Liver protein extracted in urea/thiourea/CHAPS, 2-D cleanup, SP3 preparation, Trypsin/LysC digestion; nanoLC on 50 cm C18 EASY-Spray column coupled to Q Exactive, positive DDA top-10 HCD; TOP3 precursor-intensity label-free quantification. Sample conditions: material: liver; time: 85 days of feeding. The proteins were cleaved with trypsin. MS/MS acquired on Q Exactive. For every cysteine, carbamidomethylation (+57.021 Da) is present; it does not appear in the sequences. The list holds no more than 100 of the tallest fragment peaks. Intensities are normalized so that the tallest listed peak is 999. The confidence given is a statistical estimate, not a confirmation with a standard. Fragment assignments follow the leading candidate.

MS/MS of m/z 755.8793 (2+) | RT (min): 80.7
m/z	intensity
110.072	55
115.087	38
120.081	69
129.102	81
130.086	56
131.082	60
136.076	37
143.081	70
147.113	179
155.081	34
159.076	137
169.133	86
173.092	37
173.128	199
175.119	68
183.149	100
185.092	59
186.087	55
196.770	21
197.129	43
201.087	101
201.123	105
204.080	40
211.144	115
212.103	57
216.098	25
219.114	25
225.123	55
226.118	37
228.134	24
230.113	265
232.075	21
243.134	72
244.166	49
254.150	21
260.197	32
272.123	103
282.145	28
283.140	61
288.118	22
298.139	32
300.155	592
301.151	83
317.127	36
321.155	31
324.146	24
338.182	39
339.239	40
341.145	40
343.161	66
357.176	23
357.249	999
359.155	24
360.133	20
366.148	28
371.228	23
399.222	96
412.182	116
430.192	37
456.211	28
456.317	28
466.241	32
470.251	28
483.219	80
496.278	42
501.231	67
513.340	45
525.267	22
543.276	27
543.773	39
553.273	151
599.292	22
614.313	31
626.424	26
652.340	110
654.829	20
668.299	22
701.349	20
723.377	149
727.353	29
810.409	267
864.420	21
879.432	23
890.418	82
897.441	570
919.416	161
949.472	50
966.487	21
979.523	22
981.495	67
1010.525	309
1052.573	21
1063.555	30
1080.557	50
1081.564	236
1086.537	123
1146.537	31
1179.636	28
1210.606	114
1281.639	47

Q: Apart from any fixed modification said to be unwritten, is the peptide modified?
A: None.

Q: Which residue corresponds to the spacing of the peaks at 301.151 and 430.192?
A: The difference is 129.041, which corresponds to glutamate (E), residue mass 129.043.

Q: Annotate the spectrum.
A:
| m/z | ion |
|---|---|
| 175.119 | y1 |
| 338.182 | y2 |
| 466.241 | y3 |
| 553.273 | y4 |
| 652.340 | y5 |
| 723.377 | y6 |
| 810.409 | y7 |
| 897.441 | y8 |
| 1010.525 | y9 |
| 1081.564 | y10 |
| 1210.606 | y11 |
| 1281.639 | y12 |
| 159.076 | b2 |
| 230.113 | b3 |
| 301.151 | b4 |
| 430.192 | b5 |
| 501.231 | b6 |
| 614.313 | b7 |
| 701.349 | b8 |
| 321.155 | y2-NH3 |
| 879.432 | y8-H2O |
| 1063.555 | y10-H2O |
| 212.103 | b3-H2O |
| 283.140 | b4-H2O |
| 412.182 | b5-H2O |
| 483.219 | b6-H2O |
| 131.082 | a2 |
| 272.123 | int(AAE) |
| 343.161 | int(AAAE) |
| 136.076 | imm Y |

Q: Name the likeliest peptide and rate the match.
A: SAAAEALSSAVSQYR (confident, 99%)

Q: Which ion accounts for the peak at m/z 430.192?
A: The peak at m/z 430.192 is assigned to b5, which represents the first 5 residues (SAAAE), charge 1+.

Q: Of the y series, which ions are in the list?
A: y1, y2, y3, y4, y5, y6, y7, y8, y9, y10, y11 and y12.

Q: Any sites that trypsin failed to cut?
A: None.